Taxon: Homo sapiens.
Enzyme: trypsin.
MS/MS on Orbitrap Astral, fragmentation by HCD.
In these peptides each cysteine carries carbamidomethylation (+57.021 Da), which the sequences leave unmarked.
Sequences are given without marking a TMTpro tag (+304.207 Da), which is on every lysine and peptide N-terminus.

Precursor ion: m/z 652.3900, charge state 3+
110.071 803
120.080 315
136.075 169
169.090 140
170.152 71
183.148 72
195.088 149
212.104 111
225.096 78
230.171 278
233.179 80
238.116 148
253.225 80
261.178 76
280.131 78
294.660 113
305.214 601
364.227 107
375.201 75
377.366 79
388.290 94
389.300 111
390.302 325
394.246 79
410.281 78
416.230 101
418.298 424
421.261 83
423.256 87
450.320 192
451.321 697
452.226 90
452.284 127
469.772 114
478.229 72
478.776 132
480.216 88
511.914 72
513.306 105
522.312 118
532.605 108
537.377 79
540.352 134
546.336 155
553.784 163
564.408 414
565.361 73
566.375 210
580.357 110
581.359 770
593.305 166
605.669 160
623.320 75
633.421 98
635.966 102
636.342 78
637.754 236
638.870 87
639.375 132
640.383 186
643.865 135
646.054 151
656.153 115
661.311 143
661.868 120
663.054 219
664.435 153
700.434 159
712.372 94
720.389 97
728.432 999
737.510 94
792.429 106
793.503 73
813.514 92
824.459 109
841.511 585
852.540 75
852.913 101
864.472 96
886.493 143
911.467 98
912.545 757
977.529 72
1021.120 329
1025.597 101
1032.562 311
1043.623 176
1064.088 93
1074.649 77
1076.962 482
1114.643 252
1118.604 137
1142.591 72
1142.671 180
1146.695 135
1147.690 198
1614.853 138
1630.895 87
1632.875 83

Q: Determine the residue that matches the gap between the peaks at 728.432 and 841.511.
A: Here the gap is 113.079, a match for leucine or isoleucine (L/I) with its residue mass of 113.084.

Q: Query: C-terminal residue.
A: Lysine, written K.

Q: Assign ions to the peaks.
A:
451.321	y1
564.408	y2
423.256	y5 2+
1043.623	y7
522.312	y7 2+
1114.643	y8
418.298	b1
581.359	b2
728.432	b3
841.511	b4
912.545	b5
633.421	y3-H2O
1025.597	y7-H2O
513.306	y7-H2O 2+
643.865	b9-H2O 2+
390.302	a1
700.434	a3
813.514	a4
195.088	internal GH
225.096	internal HS
480.216	internal PTGHS
593.305	internal PTGHSL
110.071	imm H
120.080	imm F
136.075	imm Y
305.214	cleaved tag

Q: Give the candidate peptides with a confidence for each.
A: LYFIAPTGHSLK - very high